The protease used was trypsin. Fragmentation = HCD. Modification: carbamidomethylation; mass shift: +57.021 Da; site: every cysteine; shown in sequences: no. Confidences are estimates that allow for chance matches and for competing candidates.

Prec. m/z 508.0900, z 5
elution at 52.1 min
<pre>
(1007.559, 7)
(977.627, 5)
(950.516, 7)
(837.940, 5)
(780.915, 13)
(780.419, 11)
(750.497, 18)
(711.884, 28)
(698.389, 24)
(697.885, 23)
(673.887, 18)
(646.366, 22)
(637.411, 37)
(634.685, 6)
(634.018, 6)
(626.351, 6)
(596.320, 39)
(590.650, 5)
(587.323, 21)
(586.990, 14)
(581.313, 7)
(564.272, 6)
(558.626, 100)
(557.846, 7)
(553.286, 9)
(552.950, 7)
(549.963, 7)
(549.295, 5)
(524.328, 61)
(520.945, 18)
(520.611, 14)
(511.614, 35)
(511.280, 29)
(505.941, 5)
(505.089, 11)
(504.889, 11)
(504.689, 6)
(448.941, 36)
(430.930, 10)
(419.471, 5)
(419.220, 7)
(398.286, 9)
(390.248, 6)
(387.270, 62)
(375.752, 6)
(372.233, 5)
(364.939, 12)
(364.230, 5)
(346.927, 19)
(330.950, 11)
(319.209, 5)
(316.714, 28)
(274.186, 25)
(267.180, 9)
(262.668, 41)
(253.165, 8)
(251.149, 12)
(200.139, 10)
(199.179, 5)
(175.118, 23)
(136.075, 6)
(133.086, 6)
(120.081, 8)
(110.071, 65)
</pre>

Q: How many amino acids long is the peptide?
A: 20 residues long.

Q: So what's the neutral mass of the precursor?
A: That works out to 2535.414 Da: (m/z − 1.00728) × 5.

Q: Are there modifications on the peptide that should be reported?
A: Nope.

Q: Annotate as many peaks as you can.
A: 175.12: y1 +R, 274.19: y2 +V, 387.27: y3 +L, 524.33: y4 +H, 262.67: y4++, 637.41: y5 +I, 319.21: y5++, 750.50: y6 +L, 375.75: y6++, 977.63: y8 +NL, 557.85: y9++ +H, 372.23: y9+++, 626.35: y15+++, 398.29: b3 +LRK, 646.37: b10++, 711.88: b11++ +M, 780.42: b12++ +H, 520.61: b12+++, 558.63: b13+++ +N, 596.32: b14+++ +L, 950.52: b15++ +L, 634.02: b15+++, 253.17: b2-NH3, 504.69: precursor-NH3^5, 251.15: internal-IH, 364.23: internal-LIH, 110.07: immonium H, 120.08: immonium F, 136.08: immonium Y, 504.89: precursor-NH3^5 isotope, 505.09: precursor-NH3^5 2nd isotope, 520.95: b12+++ isotope, 780.92: b12++ isotope

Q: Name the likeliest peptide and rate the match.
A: LRKYVFDRVNMHNLLIHLVR (high, 90%)

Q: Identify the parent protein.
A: Coiled-coil domain-containing protein 183 (CCDC183, Q5T5S1), residues 96 to 115.